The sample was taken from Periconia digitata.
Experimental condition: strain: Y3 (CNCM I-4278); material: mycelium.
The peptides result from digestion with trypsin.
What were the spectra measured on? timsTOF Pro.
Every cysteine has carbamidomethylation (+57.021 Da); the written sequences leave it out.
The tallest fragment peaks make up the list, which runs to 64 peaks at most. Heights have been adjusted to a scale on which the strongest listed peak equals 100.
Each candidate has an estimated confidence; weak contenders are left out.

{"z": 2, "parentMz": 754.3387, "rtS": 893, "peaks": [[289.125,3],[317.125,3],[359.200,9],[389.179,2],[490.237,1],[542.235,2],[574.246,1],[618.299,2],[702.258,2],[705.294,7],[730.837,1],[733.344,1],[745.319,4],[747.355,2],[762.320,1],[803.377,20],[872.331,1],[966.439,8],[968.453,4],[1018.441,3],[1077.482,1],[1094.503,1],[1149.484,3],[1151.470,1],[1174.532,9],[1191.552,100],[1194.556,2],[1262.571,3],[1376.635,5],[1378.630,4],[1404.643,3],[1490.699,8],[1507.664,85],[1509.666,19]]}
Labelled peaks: y3 +PSR = 359.20; y4 +M = 490.24; y5 +Q = 618.30; y7 +GQ = 803.38; y8 +Y = 966.44; y9 +Q = 1094.50; y10 +P = 1191.55; y11 +A = 1262.57; y13 +GG = 1376.64; b4 = 317.13; b6 +PQ = 542.24; b7 +Y = 705.29; b8 +G = 762.32; b10 +QQ = 1018.44; b11 +M = 1149.48; y9-NH3 = 1077.48; y10-NH3 = 1174.53; parent-H2O^2 = 745.32; parent = 1507.66; internal PQY = 389.18
Top hit: MGGAPQYGQQMPSR
Assignment confidence: firm, 99%
Close rivals: none in contention
Elemental formula: C62H98N20O20S2 | Calculated mass: 1506.6708 Da | Precursor mass error: -5.3 ppm | Explained intensity: 84% | Cleavages seen: 10 of 13 | Protein match: Vesicular-fusion protein SEC18 (PDIGIT_LOCUS8589, A0A9W4UG11) | Species: Periconia digitata | Observed mass: 1506.663 Da